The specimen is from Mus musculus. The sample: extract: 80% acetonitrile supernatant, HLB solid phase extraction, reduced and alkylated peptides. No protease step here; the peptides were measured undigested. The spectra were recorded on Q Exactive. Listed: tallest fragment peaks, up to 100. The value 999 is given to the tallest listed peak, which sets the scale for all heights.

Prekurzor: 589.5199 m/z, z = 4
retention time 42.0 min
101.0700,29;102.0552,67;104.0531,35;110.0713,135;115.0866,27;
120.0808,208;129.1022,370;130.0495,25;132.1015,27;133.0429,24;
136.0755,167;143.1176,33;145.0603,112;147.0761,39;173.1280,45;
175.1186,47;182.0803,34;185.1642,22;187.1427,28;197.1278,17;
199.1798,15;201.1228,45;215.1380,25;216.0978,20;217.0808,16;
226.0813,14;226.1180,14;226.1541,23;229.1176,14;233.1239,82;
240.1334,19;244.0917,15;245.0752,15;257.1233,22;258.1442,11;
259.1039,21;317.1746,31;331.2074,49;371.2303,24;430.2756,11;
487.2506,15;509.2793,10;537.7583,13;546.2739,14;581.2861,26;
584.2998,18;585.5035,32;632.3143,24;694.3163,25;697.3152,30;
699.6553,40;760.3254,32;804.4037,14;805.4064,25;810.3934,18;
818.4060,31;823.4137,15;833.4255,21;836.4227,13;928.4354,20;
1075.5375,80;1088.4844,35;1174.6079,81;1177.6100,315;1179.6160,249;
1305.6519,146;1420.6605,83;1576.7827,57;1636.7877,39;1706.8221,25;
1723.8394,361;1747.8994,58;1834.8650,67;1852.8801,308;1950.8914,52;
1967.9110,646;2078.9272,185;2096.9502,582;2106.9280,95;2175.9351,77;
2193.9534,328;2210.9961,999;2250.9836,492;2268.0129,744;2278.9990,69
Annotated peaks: {"175.1186": "y1+ +R", "331.2074": "y3+ +GV", "430.2756": "y4+ +V", "1075.5375": "y9+", "1174.6079": "y10+ +V", "1305.6519": "y11+ +M", "1576.7827": "y13+ +RD", "1723.8394": "y14+ +F", "1852.8801": "y15+ +E", "1967.9110": "y16+ +D", "2096.9502": "y17+ +E", "699.6553": "y17+++", "2210.9961": "y18+ +N", "2268.0129": "y19+ +G", "145.0603": "b2+ +SG", "259.1039": "b3+ +N", "1706.8221": "y14-NH3+", "1834.8650": "y15-H2O+", "1950.8914": "y16-NH3+", "2078.9272": "y17-H2O+", "2193.9534": "y18-NH3+", "2250.9836": "y19-NH3+", "760.3254": "b13-H2O++", "173.1280": "internal-VT-CO", "201.1228": "internal-VT", "216.0978": "internal-NE-CO", "217.0808": "internal-ED-CO", "226.0813": "internal-NE-H2O", "244.0917": "internal-NE", "245.0752": "internal-ED", "102.0552": "imm E", "104.0531": "imm M", "120.0808": "imm F", "133.0429": "imm C(cam)"}
Interpretation: SGNEDEFRDMVTRC(cam)NNVGVR (prob. 0.99)
Mods: carbamidomethylation on C14 | Error: +0.6 ppm | Intensity explained: 70% | Bonds covered: 13 of 19 | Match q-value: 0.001 | Precursor neutral mass: 2354.050 Da